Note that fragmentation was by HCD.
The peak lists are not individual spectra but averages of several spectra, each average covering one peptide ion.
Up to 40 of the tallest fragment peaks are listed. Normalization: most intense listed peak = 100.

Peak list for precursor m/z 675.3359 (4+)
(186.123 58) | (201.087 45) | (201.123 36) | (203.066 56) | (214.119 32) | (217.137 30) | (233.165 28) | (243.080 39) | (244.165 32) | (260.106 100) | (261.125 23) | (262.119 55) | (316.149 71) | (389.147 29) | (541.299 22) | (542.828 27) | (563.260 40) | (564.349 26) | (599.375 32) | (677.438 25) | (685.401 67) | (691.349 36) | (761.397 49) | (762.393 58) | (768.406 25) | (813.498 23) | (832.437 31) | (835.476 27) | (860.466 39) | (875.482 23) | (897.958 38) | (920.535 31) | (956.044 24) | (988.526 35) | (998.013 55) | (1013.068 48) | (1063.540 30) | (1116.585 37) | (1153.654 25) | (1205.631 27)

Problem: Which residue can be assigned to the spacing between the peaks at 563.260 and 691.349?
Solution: A difference of 128.089 is observed; it matches lysine (K), residue mass 128.095.

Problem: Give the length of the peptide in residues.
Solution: Length: 24 residues.

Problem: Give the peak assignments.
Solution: y4 (563.260) | y5 (691.349) | y6 (762.393) | y7 (875.482) | y11 (1205.631) | y14 2+ (768.406) | y15 2+ (832.437) | y16 2+ (897.958) | y18 2+ (998.013) | y19 2+ (1063.540) | b2 (260.106) | b3 (389.147) | b2-NH3 (243.080)

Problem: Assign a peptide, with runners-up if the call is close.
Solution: MQEALMSLMQMAKTSAALAKMQER, probability 99%

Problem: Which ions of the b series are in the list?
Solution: b2 and b3.

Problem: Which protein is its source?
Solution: Acetyl-coenzyme A carboxylase carboxyl transferase subunit beta (accD, P0A9Q5), residues 167 to 190.

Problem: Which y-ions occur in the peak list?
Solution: y4, y5, y6, y7, y11, y14, y15, y16, y18 and y19.

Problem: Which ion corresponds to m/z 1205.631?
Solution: m/z 1205.631: y11, the last 11 residues (TSAALAKMQER), charge 1+.